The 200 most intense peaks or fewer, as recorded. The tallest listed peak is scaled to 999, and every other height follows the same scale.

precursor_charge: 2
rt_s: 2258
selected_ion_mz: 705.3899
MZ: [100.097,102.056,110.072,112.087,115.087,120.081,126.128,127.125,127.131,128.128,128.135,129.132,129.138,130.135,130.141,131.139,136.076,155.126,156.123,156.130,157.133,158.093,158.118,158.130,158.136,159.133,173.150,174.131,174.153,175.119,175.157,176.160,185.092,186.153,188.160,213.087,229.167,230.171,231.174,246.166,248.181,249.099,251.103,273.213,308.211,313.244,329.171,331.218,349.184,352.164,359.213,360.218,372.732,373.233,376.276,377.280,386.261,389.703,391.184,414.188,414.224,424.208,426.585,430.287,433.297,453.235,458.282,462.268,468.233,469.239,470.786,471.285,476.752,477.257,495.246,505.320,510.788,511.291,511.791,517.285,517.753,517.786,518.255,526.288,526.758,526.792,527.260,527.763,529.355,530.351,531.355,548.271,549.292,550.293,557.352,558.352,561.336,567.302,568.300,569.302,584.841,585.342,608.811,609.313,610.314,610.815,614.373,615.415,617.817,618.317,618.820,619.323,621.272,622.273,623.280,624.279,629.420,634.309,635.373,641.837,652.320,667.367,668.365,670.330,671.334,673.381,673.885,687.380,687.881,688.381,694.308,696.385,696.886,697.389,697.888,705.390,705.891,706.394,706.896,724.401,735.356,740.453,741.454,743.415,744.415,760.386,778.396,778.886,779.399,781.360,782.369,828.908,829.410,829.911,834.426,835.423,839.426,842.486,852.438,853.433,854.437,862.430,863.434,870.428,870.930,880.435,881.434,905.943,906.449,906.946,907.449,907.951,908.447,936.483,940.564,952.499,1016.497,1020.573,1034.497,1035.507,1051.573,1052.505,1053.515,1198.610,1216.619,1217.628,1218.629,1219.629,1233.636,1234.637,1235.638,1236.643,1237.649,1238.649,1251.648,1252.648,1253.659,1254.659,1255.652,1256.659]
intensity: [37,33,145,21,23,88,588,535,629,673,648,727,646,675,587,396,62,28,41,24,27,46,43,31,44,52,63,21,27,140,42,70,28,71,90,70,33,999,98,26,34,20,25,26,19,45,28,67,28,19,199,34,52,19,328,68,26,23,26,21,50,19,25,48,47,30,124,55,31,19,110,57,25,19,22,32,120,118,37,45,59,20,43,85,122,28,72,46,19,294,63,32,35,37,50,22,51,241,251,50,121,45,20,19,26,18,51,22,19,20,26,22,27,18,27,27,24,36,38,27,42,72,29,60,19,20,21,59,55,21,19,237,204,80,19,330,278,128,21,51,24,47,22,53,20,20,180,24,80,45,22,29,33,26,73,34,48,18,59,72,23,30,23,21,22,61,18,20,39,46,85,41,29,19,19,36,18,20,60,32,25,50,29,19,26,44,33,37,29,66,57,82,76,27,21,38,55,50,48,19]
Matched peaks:
y(1) +K(tmt): 376.28
y(2) +G: 433.30
y(3) +P: 530.35
y(4) +V: 629.42
y(6) +GE(ca): 853.43
y(7) +V: 952.50
y(7)++: 476.75
y(8) +V: 1051.57
y(8)++: 526.29
b(1) +(tmt)-E: 359.21
b(2) +V: 458.28
b(3) +V: 557.35
b(4) +G: 614.37
b(5) +E(ca): 781.36
b(6) +V: 880.44
b(8) +PG: 1034.50
y(5)-H2O: 778.40
y(5)-H2O++: 389.70
y(8)-H2O++: 517.29
b(6)-H2O: 862.43
b(8)-H2O: 1016.50
a(1): 331.22
a(2): 430.29
a(3): 529.36
a(6): 852.44
precursor-H2O++: 696.39
precursor++: 705.39
E immonium: 102.06
tag ion: 230.17
reporter: 126.13
reporter: 127.13
reporter: 127.13
reporter: 128.13
reporter: 128.14
reporter: 129.13
reporter: 129.14
reporter: 130.14
reporter: 130.14
reporter: 131.14
tag ion isotope: 231.17
b(1) isotope: 360.22
y(1) isotope: 377.28
y(7)++ isotope: 477.26
y(8)-H2O++ isotope: 517.79
y(8)++ isotope: 526.79
y(3) isotope: 531.36
b(3) isotope: 558.35
precursor-H2O++ isotope: 696.89
precursor-H2O++ 2nd isotope: 697.39
precursor-H2O++ 3rd isotope: 697.89
precursor++ isotope: 705.89
precursor++ 2nd isotope: 706.39
precursor++ 3rd isotope: 706.90
y(5)-H2O isotope: 779.40
b(5) isotope: 782.37
y(6) isotope: 854.44
b(6)-H2O isotope: 863.43
b(6) isotope: 881.43
b(8) isotope: 1035.51
Ranking:
  (tmt)-EVVGEVPGK(tmt) plus a calcium ion in place of two protons (+37.947 Da), site not determined (90%)
Protein match: Myomesin-1 (Myom1, Q62234) | Residues: 956-964

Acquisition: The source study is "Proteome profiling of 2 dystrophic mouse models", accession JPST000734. Organism of origin: Mus musculus. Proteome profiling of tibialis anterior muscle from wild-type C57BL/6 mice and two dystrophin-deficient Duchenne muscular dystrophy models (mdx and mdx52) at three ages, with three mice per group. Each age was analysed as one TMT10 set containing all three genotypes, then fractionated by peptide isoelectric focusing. The sample: strain: C57BL/6 background; material: tibialis anterior muscle; health: mixed: healthy and Duchenne muscular dystrophy models; time: 16 weeks of age; multiplexed genotypes: wild type, mdx, mdx52 (3 mice each); fraction: IEF fraction 46. Digestion enzyme: trypsin. Spectra were recorded on Q Exactive using HCD fragmentation.